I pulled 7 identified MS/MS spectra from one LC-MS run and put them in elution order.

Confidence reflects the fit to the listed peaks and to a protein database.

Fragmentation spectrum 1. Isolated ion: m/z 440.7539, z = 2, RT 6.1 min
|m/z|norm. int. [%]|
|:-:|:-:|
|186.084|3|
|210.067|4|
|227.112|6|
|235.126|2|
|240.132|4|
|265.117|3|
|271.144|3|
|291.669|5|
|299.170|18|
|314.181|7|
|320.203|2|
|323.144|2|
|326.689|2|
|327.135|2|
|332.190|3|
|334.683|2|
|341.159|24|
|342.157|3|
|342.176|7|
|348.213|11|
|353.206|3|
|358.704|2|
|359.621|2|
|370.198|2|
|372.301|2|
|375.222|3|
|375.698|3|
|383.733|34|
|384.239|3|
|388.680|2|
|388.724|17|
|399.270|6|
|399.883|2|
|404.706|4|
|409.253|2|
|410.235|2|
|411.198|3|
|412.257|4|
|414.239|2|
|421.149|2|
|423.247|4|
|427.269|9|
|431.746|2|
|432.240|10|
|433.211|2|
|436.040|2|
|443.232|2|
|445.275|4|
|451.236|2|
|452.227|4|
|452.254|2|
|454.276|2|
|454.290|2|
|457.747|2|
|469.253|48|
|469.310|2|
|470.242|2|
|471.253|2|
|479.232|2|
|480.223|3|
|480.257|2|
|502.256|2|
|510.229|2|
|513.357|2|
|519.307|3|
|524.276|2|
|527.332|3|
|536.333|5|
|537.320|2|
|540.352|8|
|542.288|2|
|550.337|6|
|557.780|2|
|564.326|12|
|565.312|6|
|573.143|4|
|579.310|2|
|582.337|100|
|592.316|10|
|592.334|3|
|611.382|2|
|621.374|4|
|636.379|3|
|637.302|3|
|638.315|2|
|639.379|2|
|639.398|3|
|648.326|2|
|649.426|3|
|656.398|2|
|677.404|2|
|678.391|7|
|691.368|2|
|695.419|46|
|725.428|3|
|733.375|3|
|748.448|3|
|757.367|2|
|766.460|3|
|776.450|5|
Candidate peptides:
  NAIIKNAH (99%)
Modifications: none
Share of listed intensity explained: 61%
Cleavages seen: 7 of 7
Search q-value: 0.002
From protein: Pro-opiomelanocortin (Pomc, P01193)
Location: 224-231
Taxon: Mus musculus
Assignments:
- b2, 186.084
- y2, 227.112
- y4++, 235.126
- y5++, 291.669
- b3, 299.170
- internal KNA, 314.181
- y3-H2O, 323.144
- y3, 341.159
- y6++, 348.213
- y7-NH3++, 375.222
- y7++, 383.733
- b4, 412.257
- internal IKNA, 427.269
- precursor-H2O++, 431.746
- precursor-NH3++, 432.240
- y4-NH3, 452.227
- y4, 469.253
- internal IIKN, 469.310
- b5, 540.352
- y5-NH3, 565.312
- y5, 582.337
- b6-H2O, 636.379
- y6-NH3, 678.391
- y6, 695.419
- b7, 725.428
- y7, 766.460

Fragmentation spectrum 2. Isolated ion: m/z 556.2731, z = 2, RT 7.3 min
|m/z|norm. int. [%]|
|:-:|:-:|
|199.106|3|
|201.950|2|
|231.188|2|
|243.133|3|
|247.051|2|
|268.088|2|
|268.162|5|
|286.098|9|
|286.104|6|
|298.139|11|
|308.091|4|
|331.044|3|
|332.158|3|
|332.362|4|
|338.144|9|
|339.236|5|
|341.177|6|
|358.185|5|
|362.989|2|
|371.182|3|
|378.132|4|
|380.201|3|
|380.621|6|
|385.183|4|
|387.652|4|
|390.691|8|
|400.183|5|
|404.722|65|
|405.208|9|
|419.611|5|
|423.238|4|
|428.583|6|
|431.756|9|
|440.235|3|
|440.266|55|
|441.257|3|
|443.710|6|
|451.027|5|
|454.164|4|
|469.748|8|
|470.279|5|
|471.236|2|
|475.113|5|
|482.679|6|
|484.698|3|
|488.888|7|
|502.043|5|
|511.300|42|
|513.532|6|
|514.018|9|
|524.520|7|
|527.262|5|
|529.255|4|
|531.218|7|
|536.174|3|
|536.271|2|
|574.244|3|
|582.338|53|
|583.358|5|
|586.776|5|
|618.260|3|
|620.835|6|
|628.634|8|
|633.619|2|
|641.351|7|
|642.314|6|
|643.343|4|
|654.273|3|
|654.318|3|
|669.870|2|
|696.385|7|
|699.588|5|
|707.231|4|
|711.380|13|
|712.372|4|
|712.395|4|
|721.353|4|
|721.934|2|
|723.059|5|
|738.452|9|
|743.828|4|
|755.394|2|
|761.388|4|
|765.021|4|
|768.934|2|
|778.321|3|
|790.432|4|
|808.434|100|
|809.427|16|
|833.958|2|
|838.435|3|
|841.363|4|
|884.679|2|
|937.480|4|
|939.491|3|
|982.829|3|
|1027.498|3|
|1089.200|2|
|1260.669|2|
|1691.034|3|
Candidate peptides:
  SSEPEAAPAPR (99%)
Modifications: none
Share of listed intensity explained: 47%
Cleavages seen: 6 of 10
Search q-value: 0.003
From protein: ProSAAS (Pcsk1n, Q9QXV0)
Location: 204-214
Taxon: Mus musculus
Assignments:
- b3-H2O, 286.104
- internal PEA, 298.139
- y8++, 404.722
- y4-NH3, 423.238
- y4, 440.266
- y5, 511.300
- y6, 582.338
- b7-H2O, 654.273
- y7, 711.380
- y8, 808.434
- y9, 937.480

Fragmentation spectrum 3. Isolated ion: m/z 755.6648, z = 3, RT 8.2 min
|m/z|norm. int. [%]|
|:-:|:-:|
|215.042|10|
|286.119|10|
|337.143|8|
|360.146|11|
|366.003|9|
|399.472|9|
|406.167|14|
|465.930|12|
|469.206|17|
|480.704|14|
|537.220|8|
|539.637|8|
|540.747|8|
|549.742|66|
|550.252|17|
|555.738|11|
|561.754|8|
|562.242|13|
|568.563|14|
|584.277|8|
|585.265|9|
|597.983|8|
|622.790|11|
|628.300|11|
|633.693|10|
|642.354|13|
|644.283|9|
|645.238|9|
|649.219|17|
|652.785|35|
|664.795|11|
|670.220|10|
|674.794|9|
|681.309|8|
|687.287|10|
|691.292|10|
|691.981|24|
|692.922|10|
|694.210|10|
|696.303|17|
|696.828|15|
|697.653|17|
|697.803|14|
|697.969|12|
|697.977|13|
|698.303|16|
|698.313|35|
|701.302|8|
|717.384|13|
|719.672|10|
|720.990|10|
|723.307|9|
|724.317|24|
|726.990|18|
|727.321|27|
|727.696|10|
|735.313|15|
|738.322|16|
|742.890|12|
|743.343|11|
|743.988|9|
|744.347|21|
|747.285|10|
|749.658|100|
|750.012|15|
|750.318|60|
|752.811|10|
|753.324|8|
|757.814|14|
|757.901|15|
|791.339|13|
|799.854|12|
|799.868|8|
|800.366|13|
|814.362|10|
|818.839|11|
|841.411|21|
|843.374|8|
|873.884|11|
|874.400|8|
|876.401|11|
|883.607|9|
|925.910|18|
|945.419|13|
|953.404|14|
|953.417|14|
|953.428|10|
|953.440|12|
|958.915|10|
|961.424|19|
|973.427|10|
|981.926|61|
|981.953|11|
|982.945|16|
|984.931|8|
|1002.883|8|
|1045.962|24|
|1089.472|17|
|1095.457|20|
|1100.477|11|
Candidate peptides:
  SSQGGYSRNTEHSMNYQYR (99%)
Modifications: none
Share of listed intensity explained: 33%
Cleavages seen: 12 of 18
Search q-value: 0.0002
From protein: Interleukin enhancer-binding factor 3 (Ilf3, Q9Z1X4)
Location: 880-898
Taxon: Mus musculus
Assignments:
- b4, 360.146
- b9++, 469.206
- y8-H2O++, 540.747
- y8++, 549.742
- b12-NH3++, 644.283
- b12++, 652.785
- y10++, 664.795
- b13-H2O++, 687.287
- b13++, 696.303
- y5, 743.343
- precursor-H2O+++, 749.658
- b14-H2O++, 752.811
- y12-NH3++, 791.339
- y12++, 799.854
- b15++, 818.839
- y13++, 843.374
- y6, 874.400
- y15++, 953.417
- y7, 961.424
- y16-NH3++, 973.427
- y16++, 981.926
- y17++, 1045.962
- y18++, 1089.472

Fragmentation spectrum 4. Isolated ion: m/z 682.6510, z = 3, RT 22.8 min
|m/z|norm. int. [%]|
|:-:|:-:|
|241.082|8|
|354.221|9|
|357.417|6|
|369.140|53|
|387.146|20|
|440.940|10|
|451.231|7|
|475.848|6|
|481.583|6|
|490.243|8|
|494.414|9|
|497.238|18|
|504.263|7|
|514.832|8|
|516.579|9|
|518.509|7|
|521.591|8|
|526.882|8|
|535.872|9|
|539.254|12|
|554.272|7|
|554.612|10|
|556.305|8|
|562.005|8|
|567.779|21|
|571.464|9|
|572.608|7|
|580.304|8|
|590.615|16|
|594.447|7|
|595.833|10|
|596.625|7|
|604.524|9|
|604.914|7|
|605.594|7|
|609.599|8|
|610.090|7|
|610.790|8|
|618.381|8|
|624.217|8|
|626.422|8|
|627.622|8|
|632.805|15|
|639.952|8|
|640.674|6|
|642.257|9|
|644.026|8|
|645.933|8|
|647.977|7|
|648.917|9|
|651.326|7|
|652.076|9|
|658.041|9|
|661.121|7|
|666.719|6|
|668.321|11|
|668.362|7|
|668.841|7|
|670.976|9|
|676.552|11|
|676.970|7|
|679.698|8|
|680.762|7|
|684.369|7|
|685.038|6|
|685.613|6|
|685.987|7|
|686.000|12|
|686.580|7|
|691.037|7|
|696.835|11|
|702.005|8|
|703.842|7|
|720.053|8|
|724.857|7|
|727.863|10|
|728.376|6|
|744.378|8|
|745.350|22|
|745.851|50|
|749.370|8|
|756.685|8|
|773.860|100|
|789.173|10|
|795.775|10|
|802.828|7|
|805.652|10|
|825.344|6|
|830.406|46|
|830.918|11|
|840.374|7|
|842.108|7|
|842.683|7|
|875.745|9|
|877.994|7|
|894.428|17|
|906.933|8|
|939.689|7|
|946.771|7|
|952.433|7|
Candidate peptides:
  EEQLGPEESREEVRFPD (90%)
Modifications: none
Share of listed intensity explained: 30%
Cleavages seen: 6 of 16
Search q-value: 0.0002
From protein: Secretogranin-1 (Chgb, P16014)
Location: 485-501
Taxon: Mus musculus
Assignments:
- b2-H2O, 241.082
- b3-H2O, 369.140
- b3, 387.146
- b5-H2O, 539.254
- y9++, 567.779
- y15+++, 596.625
- precursor-NH3+++, 676.970
- y11++, 696.835
- y6-H2O, 744.378
- y12++, 745.350
- y13++, 773.860
- y14++, 830.406
- y15++, 894.428

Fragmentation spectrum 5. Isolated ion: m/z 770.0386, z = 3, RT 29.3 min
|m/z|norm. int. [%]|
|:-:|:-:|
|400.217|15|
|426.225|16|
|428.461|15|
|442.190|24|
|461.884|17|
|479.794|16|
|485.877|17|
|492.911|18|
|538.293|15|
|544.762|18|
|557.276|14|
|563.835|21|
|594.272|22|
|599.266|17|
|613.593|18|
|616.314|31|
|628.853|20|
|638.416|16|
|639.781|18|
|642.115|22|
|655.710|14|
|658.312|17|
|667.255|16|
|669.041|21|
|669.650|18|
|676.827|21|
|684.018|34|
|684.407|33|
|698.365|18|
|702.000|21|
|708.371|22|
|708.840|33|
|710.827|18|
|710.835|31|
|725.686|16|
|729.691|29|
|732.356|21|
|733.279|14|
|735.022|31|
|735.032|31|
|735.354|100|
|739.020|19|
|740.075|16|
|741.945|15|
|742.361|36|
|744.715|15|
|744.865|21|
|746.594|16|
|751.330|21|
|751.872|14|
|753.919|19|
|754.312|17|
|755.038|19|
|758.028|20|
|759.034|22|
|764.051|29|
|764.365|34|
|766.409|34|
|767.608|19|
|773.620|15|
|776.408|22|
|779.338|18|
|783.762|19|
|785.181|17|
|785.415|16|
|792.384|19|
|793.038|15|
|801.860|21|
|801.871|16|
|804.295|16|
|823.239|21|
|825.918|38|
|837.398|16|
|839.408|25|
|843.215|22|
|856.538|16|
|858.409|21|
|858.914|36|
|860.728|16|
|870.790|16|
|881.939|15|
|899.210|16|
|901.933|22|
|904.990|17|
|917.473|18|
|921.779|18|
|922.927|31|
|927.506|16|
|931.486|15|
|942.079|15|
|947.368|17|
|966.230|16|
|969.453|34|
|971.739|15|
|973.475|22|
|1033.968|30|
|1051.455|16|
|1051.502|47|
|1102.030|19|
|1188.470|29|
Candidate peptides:
  (+42.01)-AKEGVEKAEETEQMIEKETS (90%)
Modifications: acetylation on the N-terminus
Share of listed intensity explained: 15%
Cleavages seen: 9 of 19
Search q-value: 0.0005
From protein: Synaptic vesicle membrane protein VAT-1 homolog-like (Vat1l, Q80TB8)
Location: 2-21
Taxon: Mus musculus
Assignments:
- b10++, 557.276
- precursor-NH3+++, 764.365
- b7-H2O, 766.409
- b14++, 801.871
- y7, 837.398
- b15++, 858.409
- b15++ 13C, 858.914
- b16++, 922.927
- y17++, 969.453
- y18++, 1033.968
- b18++, 1051.502
- b19++, 1102.030

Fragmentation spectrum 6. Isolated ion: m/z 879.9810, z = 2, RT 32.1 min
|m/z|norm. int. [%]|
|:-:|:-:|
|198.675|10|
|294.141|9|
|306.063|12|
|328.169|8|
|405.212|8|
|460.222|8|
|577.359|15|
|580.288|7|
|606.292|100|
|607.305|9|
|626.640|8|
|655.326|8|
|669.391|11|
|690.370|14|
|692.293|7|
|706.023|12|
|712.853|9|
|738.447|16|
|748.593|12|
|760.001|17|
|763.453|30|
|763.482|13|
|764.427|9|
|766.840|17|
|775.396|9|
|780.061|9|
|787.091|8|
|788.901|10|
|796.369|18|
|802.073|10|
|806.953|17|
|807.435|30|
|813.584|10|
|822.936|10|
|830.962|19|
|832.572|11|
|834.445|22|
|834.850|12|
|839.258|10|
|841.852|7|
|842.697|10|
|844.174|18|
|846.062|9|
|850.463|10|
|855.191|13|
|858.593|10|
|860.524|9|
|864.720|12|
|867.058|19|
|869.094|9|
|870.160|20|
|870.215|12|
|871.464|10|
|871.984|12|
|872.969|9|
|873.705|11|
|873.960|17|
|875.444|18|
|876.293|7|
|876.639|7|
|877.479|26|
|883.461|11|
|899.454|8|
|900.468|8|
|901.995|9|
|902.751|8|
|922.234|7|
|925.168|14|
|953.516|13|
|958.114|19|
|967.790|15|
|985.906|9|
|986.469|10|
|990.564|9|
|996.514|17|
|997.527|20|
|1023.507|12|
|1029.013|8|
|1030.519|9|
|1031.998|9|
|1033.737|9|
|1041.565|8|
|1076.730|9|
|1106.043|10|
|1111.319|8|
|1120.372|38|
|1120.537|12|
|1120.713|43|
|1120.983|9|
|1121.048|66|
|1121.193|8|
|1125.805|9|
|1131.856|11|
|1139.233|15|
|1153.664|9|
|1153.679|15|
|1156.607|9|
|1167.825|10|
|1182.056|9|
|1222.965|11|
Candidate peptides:
  VPERAPLPPPVPSQFQ (90%)
Modifications: none
Share of listed intensity explained: 16%
Cleavages seen: 6 of 15
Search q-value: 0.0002
From protein: Neurosecretory protein VGF (Vgf, Q0VGU4)
Location: 220-235
Taxon: Mus musculus
Assignments:
- y2, 294.141
- y5, 606.292
- b13++, 669.391
- b7, 763.453
- b15++, 806.953
- precursor-NH3++, 871.464
- y8, 899.454
- y9, 996.514
- b11, 1153.679

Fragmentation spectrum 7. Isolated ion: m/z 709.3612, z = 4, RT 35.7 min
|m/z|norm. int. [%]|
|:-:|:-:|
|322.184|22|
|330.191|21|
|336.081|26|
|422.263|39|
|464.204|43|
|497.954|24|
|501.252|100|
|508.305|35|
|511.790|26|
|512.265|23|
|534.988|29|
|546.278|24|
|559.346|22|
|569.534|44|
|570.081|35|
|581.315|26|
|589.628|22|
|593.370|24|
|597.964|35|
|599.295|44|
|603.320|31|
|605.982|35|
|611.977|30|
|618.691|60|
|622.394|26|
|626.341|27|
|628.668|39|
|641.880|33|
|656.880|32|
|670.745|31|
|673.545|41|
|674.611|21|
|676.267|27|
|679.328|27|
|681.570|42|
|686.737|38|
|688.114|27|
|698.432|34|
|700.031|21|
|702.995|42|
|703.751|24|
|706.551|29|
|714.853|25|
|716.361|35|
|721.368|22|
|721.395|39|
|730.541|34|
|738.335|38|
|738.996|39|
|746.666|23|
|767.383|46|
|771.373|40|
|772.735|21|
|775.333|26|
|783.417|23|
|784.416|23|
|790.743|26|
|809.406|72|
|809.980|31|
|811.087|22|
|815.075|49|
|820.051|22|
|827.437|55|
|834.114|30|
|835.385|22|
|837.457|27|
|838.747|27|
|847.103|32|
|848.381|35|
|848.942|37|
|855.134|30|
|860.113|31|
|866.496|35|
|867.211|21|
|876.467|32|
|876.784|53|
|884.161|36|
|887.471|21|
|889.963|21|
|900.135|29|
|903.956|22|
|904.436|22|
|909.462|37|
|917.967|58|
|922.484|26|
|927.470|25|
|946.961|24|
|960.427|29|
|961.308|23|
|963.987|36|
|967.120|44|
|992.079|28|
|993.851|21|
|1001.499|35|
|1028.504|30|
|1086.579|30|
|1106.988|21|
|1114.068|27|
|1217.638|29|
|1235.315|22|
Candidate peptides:
  HKRYVETSHLPEQEGTDENRKALP (90%)
Modifications: none
Share of listed intensity explained: 12%
Cleavages seen: 8 of 23
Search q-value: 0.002
From protein: Immunoglobulin superfamily member 6 (Igsf6, P0C6B7)
Location: 209-232
Taxon: Mus musculus
Assignments:
- b3, 422.263
- b8++, 501.252
- b15+++, 597.964
- y16+++, 611.977
- b10++, 626.341
- y12++, 679.328
- y6, 698.432
- y15++, 848.942
- b16++, 946.961
- b8, 1001.499

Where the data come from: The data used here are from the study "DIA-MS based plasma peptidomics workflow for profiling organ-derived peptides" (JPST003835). The sample was taken from Mus musculus. Recorded for this sample: material: cerebellum; extract: endogenous peptide extract. Sample preparation did not include digestion with a protease. Note that the instrument was timsTOF HT.